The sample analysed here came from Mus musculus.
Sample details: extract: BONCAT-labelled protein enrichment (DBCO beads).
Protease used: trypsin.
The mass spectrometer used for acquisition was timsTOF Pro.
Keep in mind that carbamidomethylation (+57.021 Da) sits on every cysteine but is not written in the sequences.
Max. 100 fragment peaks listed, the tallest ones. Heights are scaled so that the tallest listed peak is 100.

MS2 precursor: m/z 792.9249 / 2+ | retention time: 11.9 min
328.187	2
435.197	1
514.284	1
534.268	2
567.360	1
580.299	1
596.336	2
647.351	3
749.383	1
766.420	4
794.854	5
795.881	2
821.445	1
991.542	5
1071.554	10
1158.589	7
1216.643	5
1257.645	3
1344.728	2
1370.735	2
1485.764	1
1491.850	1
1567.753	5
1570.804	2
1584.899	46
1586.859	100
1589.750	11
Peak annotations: 1071.554 y11, 1158.589 y12 +S, 1257.645 y13 +V, 1370.735 y14 +I, 1485.764 y15 +D, 328.187 b3 +VDI, 514.284 b5 +VS
Candidate: VDIVSPGGDNAGSLRK - 90%
PTMs: none; Theoretical neutral mass: 1583.8267 Da; Share of listed intensity explained: 12%; Backbone bonds with an ion: 5 of 15; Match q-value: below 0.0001; Protein: G protein-regulated inducer of neurite outgrowth 1 (Gprin1, Q3UNH4); Position in protein: 178-193; Protein's organism: Mus musculus; Observed mass: 1583.835 Da; Residues whose order the peaks leave open: P6-K16